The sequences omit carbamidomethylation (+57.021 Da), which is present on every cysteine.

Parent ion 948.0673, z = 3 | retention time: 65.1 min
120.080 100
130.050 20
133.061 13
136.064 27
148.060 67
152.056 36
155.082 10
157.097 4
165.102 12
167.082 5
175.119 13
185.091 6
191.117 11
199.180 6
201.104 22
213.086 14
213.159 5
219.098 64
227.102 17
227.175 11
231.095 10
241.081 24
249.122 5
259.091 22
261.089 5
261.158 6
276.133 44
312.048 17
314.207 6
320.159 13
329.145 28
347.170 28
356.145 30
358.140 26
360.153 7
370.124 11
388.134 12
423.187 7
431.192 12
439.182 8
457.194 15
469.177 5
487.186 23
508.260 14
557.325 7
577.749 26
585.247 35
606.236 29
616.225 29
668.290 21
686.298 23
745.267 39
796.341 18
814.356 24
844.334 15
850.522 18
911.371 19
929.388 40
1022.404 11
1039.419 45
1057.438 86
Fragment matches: 148.06: y1, 219.10: y2, 227.10: b2, 356.15: b3, 457.19: b4, 585.25: b5, 686.30: b6, 814.36: b7, 929.39: b8, 1057.44: b9, 130.05: y1-18, 329.15: y3-18, 439.18: b4-18, 668.29: b6-18, 796.34: b7-18, 911.37: b8-18, 1039.42: b9-18, 213.09: int ET-18, 231.10: int ET, 241.08: int EE-18, 249.12: int TF, 259.09: int EE, 261.09: int ME, 276.13: int FQ, 320.16: int TFA, 347.17: int AFQ, 358.14: int PME, 370.12: int EEE-18, 388.13: int EEE, 487.19: int PMEE, 616.23: int PMEEE, 745.27: int PMEEEE, 120.08: F immonium
Best hit: PEETQTQDQPMEEEEVETFAFQAE (0.90)
Mods: none
Formula: C120H176N28O50S
Bond coverage: 10 of 23
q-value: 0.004
Peptide ends: one end was not made by the enzyme
Order not fixed by the main ion series: P1-E2, P10-Q22

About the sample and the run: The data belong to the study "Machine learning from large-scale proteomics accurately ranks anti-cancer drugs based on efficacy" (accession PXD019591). This sample is of Homo sapiens origin. Recorded for this sample: material: cancer cell line. Proteolytic enzyme: trypsin. Data acquired on Q Exactive Plus.